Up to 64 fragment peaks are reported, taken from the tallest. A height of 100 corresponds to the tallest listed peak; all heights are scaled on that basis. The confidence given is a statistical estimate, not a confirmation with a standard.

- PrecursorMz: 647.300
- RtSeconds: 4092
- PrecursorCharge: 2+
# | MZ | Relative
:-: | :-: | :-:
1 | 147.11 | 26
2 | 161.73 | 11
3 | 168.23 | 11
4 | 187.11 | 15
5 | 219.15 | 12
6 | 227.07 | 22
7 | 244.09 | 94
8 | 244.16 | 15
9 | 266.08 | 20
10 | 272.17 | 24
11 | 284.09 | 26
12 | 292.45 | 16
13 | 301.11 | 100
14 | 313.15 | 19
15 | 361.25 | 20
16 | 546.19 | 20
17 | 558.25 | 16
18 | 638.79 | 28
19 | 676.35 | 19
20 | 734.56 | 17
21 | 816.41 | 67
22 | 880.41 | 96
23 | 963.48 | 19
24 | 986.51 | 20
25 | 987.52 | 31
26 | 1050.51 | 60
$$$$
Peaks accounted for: {"y1": 147.11, "b2-NH3": 227.07, "b2": 244.09, "b3-NH3": 284.09, "b3": 301.11, "y3": 361.25, "precursor-NH3++": 638.79, "y6": 676.35, "y8-CH4SO": 816.41, "y8": 880.41, "y10": 1050.51}
Top candidate: DQGLGM[+15.9949]DEATLK
Match probability: 99%
Modifications: oxidation on M6
Elemental formula: C52H88N14O22S
Monoisotopic mass: 1292.5918 Da
Matched intensity: 68%
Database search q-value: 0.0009
Protein: Sensory/regulatory protein RpfC (B9G79_02315, A0A1Z3N4T4)
Taxon: Bdellovibrio bacteriovorus
Order not shown by the fragments: D1-Q2, G5-M6, D7-A9, T10-L11

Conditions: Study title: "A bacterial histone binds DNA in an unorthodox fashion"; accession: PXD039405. Experimental condition: organism: Bdellovibrio bacteriovorus; material: cells; extract: whole cell extract; method: Q Exactive, HCD, 120 min gradient. The proteins were cleaved with trypsin. Spectra were acquired by HCD fragmentation.